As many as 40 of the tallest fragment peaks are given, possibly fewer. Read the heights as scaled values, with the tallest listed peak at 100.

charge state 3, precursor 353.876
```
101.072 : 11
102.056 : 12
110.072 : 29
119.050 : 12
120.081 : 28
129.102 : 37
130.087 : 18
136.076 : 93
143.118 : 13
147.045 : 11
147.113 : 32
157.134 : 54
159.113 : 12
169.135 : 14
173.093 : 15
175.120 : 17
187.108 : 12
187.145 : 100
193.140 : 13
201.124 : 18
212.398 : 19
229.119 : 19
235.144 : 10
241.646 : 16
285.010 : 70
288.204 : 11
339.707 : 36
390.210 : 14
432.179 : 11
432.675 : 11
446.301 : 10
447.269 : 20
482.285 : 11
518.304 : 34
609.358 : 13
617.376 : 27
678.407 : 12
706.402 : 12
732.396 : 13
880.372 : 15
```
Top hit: TILDVASGRK [0.99]
Calculated monoisotopic mass: 1058.6084 Da; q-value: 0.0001; From protein: Probable galactarate dehydratase (L-threo-forming) (garD, P42240); Protein positions: 479-488; Taxon: Bacillus subtilis; Observed mass: 1058.606 Da; Order not shown by the fragments: T1-L3, S7-R9
Annotation:
- y1-H2O, 129.102
- y1-NH3, 130.087
- y1, 147.113
- a2, 187.145
- y4, 447.269
- y5, 518.304
- y6, 617.376
- y7, 732.396

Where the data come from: Source species: Bacillus subtilis subsp. subtilis str. 168. Digested with trypsin. Source instrument: Q Exactive.